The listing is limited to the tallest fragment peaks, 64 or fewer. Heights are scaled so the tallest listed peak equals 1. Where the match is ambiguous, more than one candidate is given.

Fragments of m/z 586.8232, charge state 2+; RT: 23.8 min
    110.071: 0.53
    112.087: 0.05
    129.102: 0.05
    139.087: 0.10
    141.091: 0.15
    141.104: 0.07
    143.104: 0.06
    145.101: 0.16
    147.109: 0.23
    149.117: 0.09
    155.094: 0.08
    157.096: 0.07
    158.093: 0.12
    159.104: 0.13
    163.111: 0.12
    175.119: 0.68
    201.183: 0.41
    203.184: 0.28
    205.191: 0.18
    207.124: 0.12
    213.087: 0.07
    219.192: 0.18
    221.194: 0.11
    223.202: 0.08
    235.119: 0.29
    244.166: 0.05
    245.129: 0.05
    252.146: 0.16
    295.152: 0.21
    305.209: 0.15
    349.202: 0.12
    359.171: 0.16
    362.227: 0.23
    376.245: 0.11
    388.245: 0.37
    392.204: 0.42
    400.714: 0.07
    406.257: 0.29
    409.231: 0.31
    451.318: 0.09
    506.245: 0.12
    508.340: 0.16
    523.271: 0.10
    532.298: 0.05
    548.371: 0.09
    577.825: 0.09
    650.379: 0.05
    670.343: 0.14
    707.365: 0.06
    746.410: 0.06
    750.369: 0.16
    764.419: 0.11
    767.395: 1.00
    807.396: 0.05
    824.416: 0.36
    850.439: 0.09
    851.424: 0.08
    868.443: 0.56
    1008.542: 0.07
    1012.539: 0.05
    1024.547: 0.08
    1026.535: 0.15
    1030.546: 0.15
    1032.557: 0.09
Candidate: [iTRAQ8plex]-TPFNPHR [almost certain, 98%]
Molecular formula: C46[13C]7H81N16[15N]O13
Explained intensity: 41%
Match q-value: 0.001
Measured neutral mass: 1171.632 Da
Assigned peaks: 175.119 is y1 | 409.231 is y3 | 523.271 is y4 | 670.343 is y5 | 767.395 is y6 | 406.257 is b1 | 650.379 is b3 | 764.419 is b4 | 158.093 is y1-NH3 | 295.152 is y2-NH3 | 392.204 is y3-NH3 | 506.245 is y4-NH3 | 750.369 is y6-NH3 | 746.410 is b4-H2O | 577.825 is precursor-H2O++ | 359.171 is PFN internal | 110.071 is Imm-H | 112.087 is Imm-R-NH3

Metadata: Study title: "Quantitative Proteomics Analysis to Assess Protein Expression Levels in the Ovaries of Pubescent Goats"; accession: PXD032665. Source organism: Capra hircus. Experimental condition: strain: Anhui white goat; material: ovary; itraq mix: prepubertal and pubertal ovaries. Peptides were generated by digestion with trypsin. The mass spectrometer used for acquisition was Q Exactive HF.